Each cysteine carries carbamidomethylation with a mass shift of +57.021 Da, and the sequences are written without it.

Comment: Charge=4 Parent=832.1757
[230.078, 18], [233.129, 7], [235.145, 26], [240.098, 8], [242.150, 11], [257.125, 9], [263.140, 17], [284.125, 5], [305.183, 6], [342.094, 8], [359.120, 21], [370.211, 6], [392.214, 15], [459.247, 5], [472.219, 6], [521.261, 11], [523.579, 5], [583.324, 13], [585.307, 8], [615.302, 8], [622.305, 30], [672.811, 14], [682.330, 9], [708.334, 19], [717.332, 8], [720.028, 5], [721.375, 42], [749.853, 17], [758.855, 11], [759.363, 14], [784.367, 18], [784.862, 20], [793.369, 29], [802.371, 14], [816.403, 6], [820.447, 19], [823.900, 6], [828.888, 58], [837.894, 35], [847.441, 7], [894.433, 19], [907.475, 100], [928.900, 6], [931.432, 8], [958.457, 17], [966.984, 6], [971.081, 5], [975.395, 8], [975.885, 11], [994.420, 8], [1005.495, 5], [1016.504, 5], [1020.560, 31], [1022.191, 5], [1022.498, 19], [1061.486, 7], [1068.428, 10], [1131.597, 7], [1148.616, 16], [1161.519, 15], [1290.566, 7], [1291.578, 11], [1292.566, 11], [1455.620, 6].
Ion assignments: 235.15: a2, 263.14: b2, 305.18: y3, 370.21: int. LQQ, 392.21: y4, 472.22: int. PPYN, 521.26: y5, 585.31: int. PPYNI, 622.31: y6, 717.33: b6-NH3, 721.38: y7, 820.45: y8, 847.44: b7, 907.48: y9, 1016.50: b19-H2O++, 1020.56: y10, 1131.60: y11-NH3, 1148.62: y11
Hits:
1) VYPPYNIYVSAHSDATSALQQISVVTESGTK (confidence 0.90)
Mods: none | Elemental formula: C148H229N37O50 | Calculated mass: 3324.6514 Da | Intensity explained: 38% | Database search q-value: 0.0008
Another precursor seems to contribute: DNEFMTADNYETEDVEEFHR (3+, m/z 831.01): 230.08: b2, 359.12: b3, 459.25: y3, 816.40: y6, 931.43: y7, 1161.52: y9, 1290.57: y10

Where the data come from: Digestion enzyme: trypsin. Fragmentation by HCD.